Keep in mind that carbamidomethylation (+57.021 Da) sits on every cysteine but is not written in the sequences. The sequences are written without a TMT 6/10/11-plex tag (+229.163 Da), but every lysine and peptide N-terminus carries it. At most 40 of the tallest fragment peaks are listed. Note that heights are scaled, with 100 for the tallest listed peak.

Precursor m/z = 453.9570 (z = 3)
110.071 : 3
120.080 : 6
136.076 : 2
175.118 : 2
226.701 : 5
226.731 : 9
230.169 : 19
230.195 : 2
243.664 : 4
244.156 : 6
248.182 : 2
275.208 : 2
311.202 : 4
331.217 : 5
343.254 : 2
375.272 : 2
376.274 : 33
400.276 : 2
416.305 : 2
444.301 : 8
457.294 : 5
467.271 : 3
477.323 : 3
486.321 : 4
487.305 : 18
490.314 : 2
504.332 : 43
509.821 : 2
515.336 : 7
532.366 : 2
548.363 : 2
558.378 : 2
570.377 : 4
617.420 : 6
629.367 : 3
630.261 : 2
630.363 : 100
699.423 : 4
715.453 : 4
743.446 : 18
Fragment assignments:
| m/z | ion |
|---|---|
| 230.17 | whole tag |
| 244.16 | y2-NH3++ |
| 331.22 | b1+ |
| 376.27 | y1+ |
| 416.31 | a2+ |
| 444.30 | b2+ |
| 486.32 | y2-H2O+ |
| 487.31 | y2-NH3+ |
| 504.33 | y2+ |
| 515.34 | b3+ |
| 617.42 | y3+ |
| 630.36 | b4+ |
| 715.45 | a5+ |
| 743.45 | b5+ |
Rank 1: TIADIIQK [98%]
Calculated monoisotopic mass: 1358.8539 Da | Intensity explained: 78% | Bond coverage: 7 of 7 | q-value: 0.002 | Neutral mass: 1358.849 Da | Order not shown by the fragments: none

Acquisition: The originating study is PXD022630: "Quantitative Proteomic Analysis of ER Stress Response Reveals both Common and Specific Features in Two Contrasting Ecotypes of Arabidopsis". The specimen is from Arabidopsis thaliana. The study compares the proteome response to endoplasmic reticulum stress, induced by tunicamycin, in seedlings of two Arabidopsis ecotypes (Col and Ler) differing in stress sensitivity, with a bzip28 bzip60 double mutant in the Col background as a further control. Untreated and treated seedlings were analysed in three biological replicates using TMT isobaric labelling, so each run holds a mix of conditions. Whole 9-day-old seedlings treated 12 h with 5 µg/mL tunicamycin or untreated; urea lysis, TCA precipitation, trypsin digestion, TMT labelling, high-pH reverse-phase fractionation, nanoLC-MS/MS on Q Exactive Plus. The sample: material: whole seedlings. For digestion, trypsin was used. Fragmented using HCD.